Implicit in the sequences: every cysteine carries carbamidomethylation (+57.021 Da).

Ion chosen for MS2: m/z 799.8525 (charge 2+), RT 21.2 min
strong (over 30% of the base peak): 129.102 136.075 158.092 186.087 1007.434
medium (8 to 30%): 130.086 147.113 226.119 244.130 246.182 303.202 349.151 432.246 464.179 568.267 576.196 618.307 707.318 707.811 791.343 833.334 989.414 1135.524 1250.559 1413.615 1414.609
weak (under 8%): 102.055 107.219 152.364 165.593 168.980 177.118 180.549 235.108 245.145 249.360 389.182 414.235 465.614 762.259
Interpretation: NAYDKPEM(diox)GEEGVK (0.85); else something unlisted (0.15)
Elemental formula: C66H103N17O27S
Theoretical neutral mass: 1597.6930 Da
Precursor mass error: -1.6 ppm
Explained intensity: 84%
Bond coverage: 9 of 13
Observed mass: 1597.690 Da
What each peak is:
m/z 102.055: imm. E
m/z 129.102: y1-H2O
m/z 130.086: y1-NH3
m/z 136.075: imm. Y
m/z 147.113: y1
m/z 158.092: a2
m/z 186.087: b2
m/z 235.108: int AY
m/z 244.130: int DK
m/z 246.182: y2
m/z 303.202: y3
m/z 349.151: b3
m/z 414.235: y4-H2O
m/z 432.246: y4
m/z 464.179: b4
m/z 568.267: y10++
m/z 576.196: int PEM(diox)GE
m/z 618.307: y6
m/z 707.318: y12++
m/z 791.343: parent-NH3++
m/z 989.414: y9-H2O
m/z 1007.434: y9
m/z 1135.524: y10
m/z 1250.559: y11
m/z 1413.615: y12
m/z 1414.609: y12 isotope

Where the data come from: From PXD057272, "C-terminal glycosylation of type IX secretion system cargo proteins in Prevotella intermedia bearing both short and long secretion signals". Origin (species): Prevotella intermedia ATCC 25611 = DSM 20706. Sample details: strain: ATCC 25611; medium: brain-heart infusion and tryptic soy broth with hemin, vitamin K and cysteine; time: 24 h growth. The sample was digested using trypsin. Data were collected on Orbitrap Fusion Lumos.